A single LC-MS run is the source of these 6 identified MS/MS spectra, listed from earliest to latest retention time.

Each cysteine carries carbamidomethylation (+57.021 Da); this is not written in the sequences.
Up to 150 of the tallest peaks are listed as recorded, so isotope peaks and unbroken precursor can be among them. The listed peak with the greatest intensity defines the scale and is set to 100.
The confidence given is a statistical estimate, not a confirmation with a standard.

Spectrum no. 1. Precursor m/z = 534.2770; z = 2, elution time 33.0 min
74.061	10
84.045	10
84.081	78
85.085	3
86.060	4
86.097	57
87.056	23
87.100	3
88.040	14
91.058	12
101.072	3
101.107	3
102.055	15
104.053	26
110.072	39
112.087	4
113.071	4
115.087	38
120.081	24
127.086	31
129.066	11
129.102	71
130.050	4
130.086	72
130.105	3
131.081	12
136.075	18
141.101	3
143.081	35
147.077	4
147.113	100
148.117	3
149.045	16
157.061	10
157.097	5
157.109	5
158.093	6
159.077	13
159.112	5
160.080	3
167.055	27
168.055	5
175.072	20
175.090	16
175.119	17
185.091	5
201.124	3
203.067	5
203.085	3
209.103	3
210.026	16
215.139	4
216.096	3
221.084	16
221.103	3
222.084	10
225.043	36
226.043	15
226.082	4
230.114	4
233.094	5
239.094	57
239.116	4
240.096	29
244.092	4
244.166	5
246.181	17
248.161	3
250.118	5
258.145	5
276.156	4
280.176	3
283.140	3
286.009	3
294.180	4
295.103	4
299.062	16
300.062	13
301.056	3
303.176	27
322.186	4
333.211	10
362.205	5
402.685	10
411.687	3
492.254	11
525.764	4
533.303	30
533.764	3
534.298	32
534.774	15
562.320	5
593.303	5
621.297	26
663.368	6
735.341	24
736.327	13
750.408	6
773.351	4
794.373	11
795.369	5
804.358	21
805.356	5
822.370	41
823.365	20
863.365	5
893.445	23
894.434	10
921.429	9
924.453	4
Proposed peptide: RYTAENSVK, very high, 99%
Error: -1.2 ppm; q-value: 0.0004; Protein: Inosine/uridine-preferring nucleoside hydrolase domain-containing protein (GLYMA_17G021400, I1MRC4); Stretches of unproven order: R1-A4
Explained peaks: y1 (147.113), imm(K-17) (84.081), y1-17 (130.086), y1-18 (129.102), b7 (822.370), b5 (621.297), b6 (735.341), imm(N) (87.056), y8-18 (893.445), b7-18 (804.358), imm(Y) (136.075), y2 (246.181), imm(E) (102.055), b4 (492.254), a7 (794.373), imm(E-18) (84.045), imm(T) (74.061), b7-18^2 (402.685), y3 (333.211), b8 (921.429), a5 (593.303), b7-18 13C (805.356), imm(R-17) (112.087), prec-17^2 (525.764), y1-18 13C (130.105), y1 13C (148.117), b7^2 (411.687), imm(K-17) 13C (85.085), imm(K) (101.107)

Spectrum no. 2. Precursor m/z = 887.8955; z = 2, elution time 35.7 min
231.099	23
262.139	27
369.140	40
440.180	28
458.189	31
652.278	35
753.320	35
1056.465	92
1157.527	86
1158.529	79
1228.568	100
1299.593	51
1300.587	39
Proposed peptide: ETSSAAATTTTTTSSDDK, high, 90%
Error: +0.7 ppm; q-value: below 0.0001; Protein: Uncharacterized protein (LOC100779950, I1LZV0); Stretches of unproven order: E1-T2, S3-A5, T13-D16, D17-K18
Explained peaks: y12 (1228.568), y10 (1056.465), y11 (1157.527), y11 13C (1158.529), y13 (1299.593), y13 13C (1300.587), y7 (753.320), y6 (652.278), b5-18 (458.189), y2 (262.139), b2 (231.099)

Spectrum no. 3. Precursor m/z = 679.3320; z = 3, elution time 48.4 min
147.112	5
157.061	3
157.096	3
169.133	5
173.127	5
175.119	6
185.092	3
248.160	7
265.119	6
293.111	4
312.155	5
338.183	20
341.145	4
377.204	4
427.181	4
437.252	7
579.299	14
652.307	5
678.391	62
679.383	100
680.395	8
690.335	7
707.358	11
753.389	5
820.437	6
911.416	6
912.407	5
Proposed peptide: LSHVASGTDSSSSIQTTETK, high, 90%
Error: +1.8 ppm; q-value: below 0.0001; Protein: Dynamin-type G domain-containing protein (LOC100788365, I1KR58); Stretches of unproven order: L1-H3, A5-T8, D9-S13
Explained peaks: b3 (338.183), y5 (579.299), y6 (707.358), y6-17 (690.335), y2 (248.160), b4 (437.252), y7 (820.437), y1 (147.112), a2 (173.127), b8 (753.389), y3 (377.204)

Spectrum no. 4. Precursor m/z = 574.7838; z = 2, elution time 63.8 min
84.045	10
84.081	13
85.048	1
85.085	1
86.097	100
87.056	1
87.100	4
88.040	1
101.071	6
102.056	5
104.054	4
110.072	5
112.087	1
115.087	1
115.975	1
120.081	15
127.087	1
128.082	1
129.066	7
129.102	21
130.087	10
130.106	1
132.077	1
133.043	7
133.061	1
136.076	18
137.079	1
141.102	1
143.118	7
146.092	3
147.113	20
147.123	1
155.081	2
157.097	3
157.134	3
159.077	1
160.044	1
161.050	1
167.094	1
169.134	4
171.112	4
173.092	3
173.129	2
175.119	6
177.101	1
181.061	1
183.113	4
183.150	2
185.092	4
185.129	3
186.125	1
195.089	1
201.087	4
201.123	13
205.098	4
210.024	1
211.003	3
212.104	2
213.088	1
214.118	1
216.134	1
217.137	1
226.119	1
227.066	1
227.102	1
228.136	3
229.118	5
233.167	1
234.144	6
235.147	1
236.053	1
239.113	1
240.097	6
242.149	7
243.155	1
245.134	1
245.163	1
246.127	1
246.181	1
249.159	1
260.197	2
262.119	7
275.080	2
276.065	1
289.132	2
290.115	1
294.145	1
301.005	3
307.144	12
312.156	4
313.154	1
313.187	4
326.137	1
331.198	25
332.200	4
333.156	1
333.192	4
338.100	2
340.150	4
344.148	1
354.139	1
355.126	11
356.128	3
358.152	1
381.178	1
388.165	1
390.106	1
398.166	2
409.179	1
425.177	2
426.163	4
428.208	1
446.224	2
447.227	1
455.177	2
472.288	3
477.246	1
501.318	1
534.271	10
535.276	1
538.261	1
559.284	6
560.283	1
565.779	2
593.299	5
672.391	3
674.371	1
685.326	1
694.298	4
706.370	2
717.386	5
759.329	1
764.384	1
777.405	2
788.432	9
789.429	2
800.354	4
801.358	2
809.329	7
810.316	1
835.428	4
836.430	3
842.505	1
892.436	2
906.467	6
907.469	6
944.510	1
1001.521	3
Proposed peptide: QQDAIFDPSK, very high, 99%
Error: +1.8 ppm; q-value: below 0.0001; Stretches of unproven order: none
Explained peaks: imm(L/I) (86.097), y3 (331.198), y1-18 (129.102), y1 (147.113), imm(F) (120.081), imm(K-17) (84.081), b3-17 (355.126), imm(Q-17) (84.045), y1-17 (130.087), b2-17 (240.097), a1 (101.071), y2 (234.144), y5 (593.299), imm(L/I) 13C (87.100), internal PS (185.092), b7-18 (800.354), y3 13C (332.200), b4-17 (426.163), y3-18 (313.187), internal PS-28 (157.097), internal AI (185.129), internal AI-28 (157.134), b3-17 13C (356.128), y6 (706.370), b4-18 (425.177), b7-18 13C (801.358), y8 (892.436), y7 (777.405), y4 (446.224), prec-18^2 (565.779), b5-18 (538.261), b2-18 (239.113), imm(D) (88.040), b6-18 (685.326), y2-18 (216.134), imm(K-17) 13C (85.085), y1-18 13C (130.106), b3-18 (354.139), y2 13C (235.147), y4-18 (428.208), internal DP (213.088), imm(Q-17) 13C (85.048)

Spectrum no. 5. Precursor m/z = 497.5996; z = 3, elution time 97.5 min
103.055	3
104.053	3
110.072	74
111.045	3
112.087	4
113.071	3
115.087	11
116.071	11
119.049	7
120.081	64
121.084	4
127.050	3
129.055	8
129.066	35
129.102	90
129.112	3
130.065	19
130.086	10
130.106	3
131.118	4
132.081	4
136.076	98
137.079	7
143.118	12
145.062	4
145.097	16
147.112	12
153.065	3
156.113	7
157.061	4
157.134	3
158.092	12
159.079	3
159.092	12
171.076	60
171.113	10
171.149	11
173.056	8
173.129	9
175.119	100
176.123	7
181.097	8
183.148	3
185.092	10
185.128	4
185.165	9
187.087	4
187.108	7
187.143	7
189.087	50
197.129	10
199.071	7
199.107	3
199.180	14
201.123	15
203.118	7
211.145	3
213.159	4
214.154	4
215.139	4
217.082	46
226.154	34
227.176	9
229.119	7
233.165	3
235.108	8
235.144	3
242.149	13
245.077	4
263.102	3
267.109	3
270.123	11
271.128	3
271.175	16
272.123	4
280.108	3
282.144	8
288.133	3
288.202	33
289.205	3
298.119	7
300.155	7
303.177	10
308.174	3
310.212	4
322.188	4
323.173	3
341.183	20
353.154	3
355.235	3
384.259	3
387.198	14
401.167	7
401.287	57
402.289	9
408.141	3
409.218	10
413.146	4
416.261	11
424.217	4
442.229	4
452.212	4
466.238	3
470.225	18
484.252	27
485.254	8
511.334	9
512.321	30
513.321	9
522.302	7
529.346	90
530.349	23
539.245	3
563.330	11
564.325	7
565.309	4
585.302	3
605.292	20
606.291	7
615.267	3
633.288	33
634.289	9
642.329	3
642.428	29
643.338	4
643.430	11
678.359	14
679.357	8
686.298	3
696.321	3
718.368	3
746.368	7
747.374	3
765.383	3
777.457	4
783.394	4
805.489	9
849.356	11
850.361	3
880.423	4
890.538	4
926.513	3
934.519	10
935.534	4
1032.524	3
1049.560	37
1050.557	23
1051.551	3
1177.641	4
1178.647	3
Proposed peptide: TDPKDEYLQLLR, very high, 99%
Error: -0.5 ppm; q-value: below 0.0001; Stretches of unproven order: T1-D2, D5-E6
Explained peaks: y1 (175.119), imm(Y) (136.076), y4 (529.346), y3 (401.287), a2 (189.087), b2 (217.082), y8 (1049.560), internal PK (226.154), y2 (288.202), internal PKDEY (633.288), y4-17 (512.321), y5 (642.428), y4 13C (530.349), y8 13C (1050.557), internal DPK (341.183), internal PKDE (470.225), y2-17 (271.175), internal LL-28 (199.180), internal LQ (242.149), y1-17 (158.092), b7 (849.356), b5-18^2 (270.123), y5 13C (643.430), y4-17 13C (513.321), y4-18 (511.334), y6 (805.489), y3 13C (402.289), internal LL (227.176), internal PKDEY 13C (634.289), imm(Y) 13C (137.079), internal PKDEYL (746.368), b2-18 (199.071), y1 13C (176.123), b4-18 (424.217), b4 (442.229), imm(R-17) (112.087), y9 (1177.641), internal LQ-28 (214.154), internal DE (245.077), b6 (686.298), y2 13C (289.205), y9 13C (1178.647), imm(R) (129.112), internal DEY (408.141), y3-17 (384.259), internal LQL (355.235), y8-17 (1032.524), internal PKDEYL 13C (747.374), b7 13C (850.361), b5-18 (539.245)

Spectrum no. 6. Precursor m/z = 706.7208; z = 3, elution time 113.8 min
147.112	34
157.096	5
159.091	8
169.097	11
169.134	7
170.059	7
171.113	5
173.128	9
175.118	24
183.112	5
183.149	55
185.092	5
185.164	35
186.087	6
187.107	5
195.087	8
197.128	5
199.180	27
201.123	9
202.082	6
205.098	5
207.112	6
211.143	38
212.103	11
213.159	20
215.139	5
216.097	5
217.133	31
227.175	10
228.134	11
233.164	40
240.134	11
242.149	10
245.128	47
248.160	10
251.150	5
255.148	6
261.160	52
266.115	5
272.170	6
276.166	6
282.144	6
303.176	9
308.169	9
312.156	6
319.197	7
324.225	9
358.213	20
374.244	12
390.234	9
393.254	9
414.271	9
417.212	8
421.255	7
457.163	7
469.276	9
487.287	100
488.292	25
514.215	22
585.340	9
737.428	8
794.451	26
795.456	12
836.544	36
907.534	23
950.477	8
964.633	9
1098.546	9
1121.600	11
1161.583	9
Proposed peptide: FPIINPATEDIIGHIPAATK, high, 90%
Error: -5.4 ppm; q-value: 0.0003; Stretches of unproven order: F1-P2, I4-N5, P6-D10, H14-I15
Explained peaks: y5 (487.287), b2 (245.128), y1 (147.112), a2 (217.133), y8 (794.451), y5 13C (488.292), y9 (907.534), internal PATED (514.215), b3 (358.213), y8 13C (795.456), internal PAA (240.134), y2 (248.160), internal IGH (308.169), b10 (1098.546), internal PII (324.225), y4 (390.234), y5-18 (469.276), b5 (585.340), y7 (737.428), y3 (319.197), internal IIGH (421.255), y4-17^2 (187.107)

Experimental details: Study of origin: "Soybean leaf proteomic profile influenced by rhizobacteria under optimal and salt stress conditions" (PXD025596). The sample originates from Glycine max. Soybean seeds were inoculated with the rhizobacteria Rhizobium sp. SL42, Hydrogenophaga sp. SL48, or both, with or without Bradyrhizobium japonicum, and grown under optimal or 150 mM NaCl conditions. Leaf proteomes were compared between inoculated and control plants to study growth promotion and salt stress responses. Leaf protein extracted with a plant total protein kit after methanol/acetone washes, tryptic digestion, shotgun LC-MS/MS on Orbitrap, Mascot search against soybean RefSeq. Sample details: material: leaf; setting: growth chamber, vermiculite; time: 28 days after planting. Proteolytic enzyme: trypsin. Measurements were performed with Q Exactive HF as the instrument.